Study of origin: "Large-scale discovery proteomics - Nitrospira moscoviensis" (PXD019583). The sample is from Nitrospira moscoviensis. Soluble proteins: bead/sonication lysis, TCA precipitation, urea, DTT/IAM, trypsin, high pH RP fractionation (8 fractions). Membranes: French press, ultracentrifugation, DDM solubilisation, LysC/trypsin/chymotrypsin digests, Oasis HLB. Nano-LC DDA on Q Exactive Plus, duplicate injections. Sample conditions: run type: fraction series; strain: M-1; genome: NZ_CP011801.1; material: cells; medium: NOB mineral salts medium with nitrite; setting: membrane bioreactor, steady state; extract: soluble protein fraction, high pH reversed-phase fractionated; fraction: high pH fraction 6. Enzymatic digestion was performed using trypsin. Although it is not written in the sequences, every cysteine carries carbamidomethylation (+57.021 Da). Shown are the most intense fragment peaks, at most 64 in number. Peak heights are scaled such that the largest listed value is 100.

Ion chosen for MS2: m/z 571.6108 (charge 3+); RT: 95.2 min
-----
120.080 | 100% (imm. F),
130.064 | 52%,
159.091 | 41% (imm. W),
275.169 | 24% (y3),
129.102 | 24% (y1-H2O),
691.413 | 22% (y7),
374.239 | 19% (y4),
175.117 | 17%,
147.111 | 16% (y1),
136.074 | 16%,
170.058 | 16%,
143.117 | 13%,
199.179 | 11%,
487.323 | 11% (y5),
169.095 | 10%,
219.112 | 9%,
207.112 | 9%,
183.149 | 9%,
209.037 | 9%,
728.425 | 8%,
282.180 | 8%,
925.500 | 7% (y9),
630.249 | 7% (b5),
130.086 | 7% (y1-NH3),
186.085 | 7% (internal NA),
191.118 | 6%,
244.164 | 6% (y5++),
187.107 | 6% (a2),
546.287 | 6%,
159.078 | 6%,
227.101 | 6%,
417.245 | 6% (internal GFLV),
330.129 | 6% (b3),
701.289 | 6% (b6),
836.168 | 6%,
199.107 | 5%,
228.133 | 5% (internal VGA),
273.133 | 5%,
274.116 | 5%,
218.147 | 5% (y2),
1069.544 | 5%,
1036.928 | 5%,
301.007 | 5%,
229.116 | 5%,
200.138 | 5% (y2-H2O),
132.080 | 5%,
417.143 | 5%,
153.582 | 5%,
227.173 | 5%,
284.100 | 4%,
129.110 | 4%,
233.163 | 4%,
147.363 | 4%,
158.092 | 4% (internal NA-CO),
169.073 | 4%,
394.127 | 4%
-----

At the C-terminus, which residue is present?
K, lysine.

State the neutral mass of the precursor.
1711.811 Da. Working: subtract the proton mass 1.00728 from the m/z, then multiply by 3.

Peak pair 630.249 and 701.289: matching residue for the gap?
A gap of 71.040 fits alanine (A), residue mass 71.037.

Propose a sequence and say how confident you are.
VDDWNASSFGFLVGAK
Reliability: almost certain, 99%

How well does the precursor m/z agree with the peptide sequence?
The error is -5.8 ppm, given a calculated m/z of 571.6141.

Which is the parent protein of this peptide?
Outer membrane protein beta-barrel domain-containing protein (NITMOv2_0306, A0A0K2G798), residues 197 to 212.

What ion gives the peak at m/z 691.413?
The peak at m/z 691.413 is the ion y7, which here means the last 7 residues (GFLVGAK), charge 1+.